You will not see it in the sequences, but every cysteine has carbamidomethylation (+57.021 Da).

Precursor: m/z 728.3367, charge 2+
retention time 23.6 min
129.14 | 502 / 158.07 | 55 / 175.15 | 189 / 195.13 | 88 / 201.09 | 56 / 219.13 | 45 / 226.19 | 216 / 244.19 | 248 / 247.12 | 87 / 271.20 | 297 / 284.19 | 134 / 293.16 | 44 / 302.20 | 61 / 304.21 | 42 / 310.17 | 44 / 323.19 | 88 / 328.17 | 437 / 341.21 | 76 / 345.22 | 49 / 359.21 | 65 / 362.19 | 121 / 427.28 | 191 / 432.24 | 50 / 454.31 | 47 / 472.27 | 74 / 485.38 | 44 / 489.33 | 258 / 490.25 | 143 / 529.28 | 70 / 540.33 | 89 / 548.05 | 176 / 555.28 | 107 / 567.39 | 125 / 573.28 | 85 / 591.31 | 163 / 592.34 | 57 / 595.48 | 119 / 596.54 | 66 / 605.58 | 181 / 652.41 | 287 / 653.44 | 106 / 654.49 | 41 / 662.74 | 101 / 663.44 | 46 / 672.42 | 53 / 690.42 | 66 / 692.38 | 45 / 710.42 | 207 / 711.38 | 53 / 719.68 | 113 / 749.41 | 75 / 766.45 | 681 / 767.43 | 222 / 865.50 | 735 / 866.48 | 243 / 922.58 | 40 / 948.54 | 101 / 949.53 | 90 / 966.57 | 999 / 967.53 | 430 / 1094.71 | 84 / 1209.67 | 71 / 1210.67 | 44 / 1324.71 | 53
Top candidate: MDDKTVNYGQER 0.99
PTMs: none; Elemental formula: C59H94N18O23S; Intensity explained: 55%; Neutral mass: 1454.659 Da; Order not fixed by the main ion series: none
Explained peaks: 175.15 = y1 | 219.13 = a2 | 247.12 = b2 | 304.21 = y2 | 362.19 = b3 | 432.24 = y3 | 489.33 = y4 | 490.25 = b4 | 548.05 = y9^2 | 573.28 = b5-H2O | 591.31 = b5 | 592.34 = b5+i | 605.58 = y10^2 | 652.41 = y5 | 653.44 = y5+i | 672.42 = b6-H2O | 690.42 = b6 | 719.68 = parent-H2O^2 | 749.41 = y6-NH3 | 766.45 = y6 | 767.43 = y6+i | 865.50 = y7 | 866.48 = y7+i | 948.54 = y8-H2O | 966.57 = y8 | 1094.71 = y9 | 1209.67 = y10 | 1210.67 = y10+i | 1324.71 = y11

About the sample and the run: Sample source (organism): Trypanosoma brucei. Protein cleavage by trypsin. Instrument = Orbitrap Fusion Lumos; fragmentation = HCD. Fragment tolerance: 0.5 m/z.